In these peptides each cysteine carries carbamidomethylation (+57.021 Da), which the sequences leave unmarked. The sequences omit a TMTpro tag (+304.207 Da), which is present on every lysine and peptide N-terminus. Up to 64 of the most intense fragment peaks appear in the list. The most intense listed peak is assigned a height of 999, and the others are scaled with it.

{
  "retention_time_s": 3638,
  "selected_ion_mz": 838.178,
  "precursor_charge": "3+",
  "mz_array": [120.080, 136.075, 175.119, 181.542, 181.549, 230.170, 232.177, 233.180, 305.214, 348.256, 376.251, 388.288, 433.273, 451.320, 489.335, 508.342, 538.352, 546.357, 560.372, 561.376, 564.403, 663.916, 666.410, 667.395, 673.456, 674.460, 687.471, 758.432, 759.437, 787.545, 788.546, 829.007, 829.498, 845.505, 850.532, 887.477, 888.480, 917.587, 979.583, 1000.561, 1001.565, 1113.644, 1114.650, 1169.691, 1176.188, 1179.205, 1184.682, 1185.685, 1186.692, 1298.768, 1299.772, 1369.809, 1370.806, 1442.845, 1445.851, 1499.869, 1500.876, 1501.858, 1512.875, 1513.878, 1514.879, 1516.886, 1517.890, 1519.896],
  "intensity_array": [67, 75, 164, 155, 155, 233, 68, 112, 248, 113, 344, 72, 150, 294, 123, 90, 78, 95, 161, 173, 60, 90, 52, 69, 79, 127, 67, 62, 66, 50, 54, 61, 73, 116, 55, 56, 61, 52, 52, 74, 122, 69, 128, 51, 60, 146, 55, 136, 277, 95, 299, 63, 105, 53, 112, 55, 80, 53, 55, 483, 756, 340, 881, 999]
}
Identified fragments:
- 451.32: y(1)
- 538.35: y(2)
- 667.40: y(3)
- 663.92: y(6) 2+
- 433.27: b(1)
- 546.36: b(2)
- 845.51: b(5)
- 1186.69: b(8)
- 979.58: b(12)-NH3 2+
- 305.21: whole tag
Candidate: QLLADLIDKNLESK, 90%
Modified residues: only the fixed ones; Elemental formula: C94[13C]21H197N21[15N]6O33; Explained intensity: 15%; Organism: Mus musculus; Stretches of unproven order: L3-D5, L6-D8, K9-L11

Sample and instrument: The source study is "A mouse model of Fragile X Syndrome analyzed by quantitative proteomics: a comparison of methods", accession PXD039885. The origin of the sample is Mus musculus. Conditions of this sample: material: cerebellum; tmt mix: wild type and Fmr1 knockout. The peptides result from digestion with trypsin. Instrument and fragmentation method: Orbitrap Eclipse, HCD.